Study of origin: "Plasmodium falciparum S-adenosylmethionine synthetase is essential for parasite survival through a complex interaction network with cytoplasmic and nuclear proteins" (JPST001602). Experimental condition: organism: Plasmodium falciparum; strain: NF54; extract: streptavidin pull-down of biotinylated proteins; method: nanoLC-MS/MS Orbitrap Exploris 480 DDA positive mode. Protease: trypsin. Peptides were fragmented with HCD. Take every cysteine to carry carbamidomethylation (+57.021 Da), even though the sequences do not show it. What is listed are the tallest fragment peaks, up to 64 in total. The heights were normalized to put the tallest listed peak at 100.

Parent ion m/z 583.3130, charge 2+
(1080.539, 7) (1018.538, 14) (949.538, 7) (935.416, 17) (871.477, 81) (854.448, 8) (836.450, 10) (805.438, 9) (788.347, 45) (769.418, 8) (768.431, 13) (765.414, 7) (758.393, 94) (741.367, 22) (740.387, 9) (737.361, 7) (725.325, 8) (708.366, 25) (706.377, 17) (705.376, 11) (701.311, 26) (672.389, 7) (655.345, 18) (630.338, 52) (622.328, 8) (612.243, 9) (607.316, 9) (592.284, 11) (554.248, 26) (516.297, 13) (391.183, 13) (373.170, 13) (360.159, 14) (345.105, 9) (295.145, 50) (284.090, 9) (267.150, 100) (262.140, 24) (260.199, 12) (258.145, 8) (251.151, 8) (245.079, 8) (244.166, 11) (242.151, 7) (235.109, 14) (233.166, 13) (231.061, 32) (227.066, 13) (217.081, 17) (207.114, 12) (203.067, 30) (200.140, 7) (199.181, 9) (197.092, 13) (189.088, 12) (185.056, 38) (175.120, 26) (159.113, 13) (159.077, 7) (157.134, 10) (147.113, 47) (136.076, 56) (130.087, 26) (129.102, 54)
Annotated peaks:
175.120,y1 +R
630.338,y5
758.393,y6 +Q
871.477,y7 +I
1018.538,y8 +F
295.145,b2 +FF
741.367,y6-NH3
854.448,y7-NH3
267.150,a2
Matches:
1. FFIQNNNIR, confident
Chemical formula: C53H80N16O14 | Calculated monoisotopic mass: 1164.6040 Da | Mass error: +6.4 ppm | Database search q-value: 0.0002 | Neutral mass: 1164.611 Da
Likely co-fragmented peptide: DDFSFYEDK, charge 2, m/z 583.24; its peaks: y1 147.113, b2 231.061, y2 262.140, y3 391.183, y4 554.248, y6 788.347, y7 935.416